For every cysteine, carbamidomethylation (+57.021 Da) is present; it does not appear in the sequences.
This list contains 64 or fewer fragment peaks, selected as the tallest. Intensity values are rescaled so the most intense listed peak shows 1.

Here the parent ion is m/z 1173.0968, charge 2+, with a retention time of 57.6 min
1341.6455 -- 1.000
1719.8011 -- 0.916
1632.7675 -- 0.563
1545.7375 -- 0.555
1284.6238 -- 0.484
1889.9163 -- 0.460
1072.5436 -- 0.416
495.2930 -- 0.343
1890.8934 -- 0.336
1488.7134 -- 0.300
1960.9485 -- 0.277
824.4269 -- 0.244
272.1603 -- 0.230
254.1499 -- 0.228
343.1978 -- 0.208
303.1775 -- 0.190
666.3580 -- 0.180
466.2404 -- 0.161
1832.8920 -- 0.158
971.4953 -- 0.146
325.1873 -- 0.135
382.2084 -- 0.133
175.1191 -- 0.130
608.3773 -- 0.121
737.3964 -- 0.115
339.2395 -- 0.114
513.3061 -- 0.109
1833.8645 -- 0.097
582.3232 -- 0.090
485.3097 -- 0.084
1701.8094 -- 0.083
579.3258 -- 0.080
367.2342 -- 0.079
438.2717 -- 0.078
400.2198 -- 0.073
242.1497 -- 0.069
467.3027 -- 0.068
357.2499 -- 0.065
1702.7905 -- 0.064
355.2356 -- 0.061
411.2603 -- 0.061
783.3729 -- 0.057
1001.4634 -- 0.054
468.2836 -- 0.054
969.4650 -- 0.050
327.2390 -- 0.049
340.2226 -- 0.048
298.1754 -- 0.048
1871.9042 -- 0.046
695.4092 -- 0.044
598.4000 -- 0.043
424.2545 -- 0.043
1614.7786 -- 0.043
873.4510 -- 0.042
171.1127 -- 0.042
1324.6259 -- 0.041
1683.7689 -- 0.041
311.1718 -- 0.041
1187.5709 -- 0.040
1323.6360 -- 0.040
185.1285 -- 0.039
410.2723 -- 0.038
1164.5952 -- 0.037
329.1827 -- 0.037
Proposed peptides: {"IGTIAGLSSGFGPDTFSASLYGAR": 0.99}
PTMs: none | Elemental formula: C105H161N27O34 | Theoretical neutral mass: 2344.1699 Da | Precursor error: +3.9 ppm | Intensity explained: 81%
Fragment annotation:
b2: 171.11
y1: 175.12
IA internal: 185.13
IAG internal: 242.15
b3-H2O: 254.15
b3: 272.16
y3: 303.18
AGLS internal: 329.18
GTIA internal: 343.20
IAGL internal: 355.24
b4-H2O: 367.23
b5-H2O: 438.27
y4: 466.24
a6: 485.31
b6-H2O: 495.29
b6: 513.31
y5: 579.33
b7-H2O: 608.38
y6: 666.36
b8-H2O: 695.41
y7: 737.40
y8: 824.43
y9: 971.50
y10: 1072.54
y11: 1187.57
y12: 1284.62
y13-H2O: 1323.64
y13-NH3: 1324.63
y13: 1341.65
y14: 1488.71
y15: 1545.74
y16: 1632.77
y17: 1719.80
y18: 1832.89
y19-H2O: 1871.90
y19: 1889.92
y20: 1960.95

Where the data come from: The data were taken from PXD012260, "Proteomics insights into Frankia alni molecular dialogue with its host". Biological source: Frankia alni ACN14a. Recorded for this sample: strain: ACN14a. enzyme=trypsin. MS/MS acquired on Q Exactive.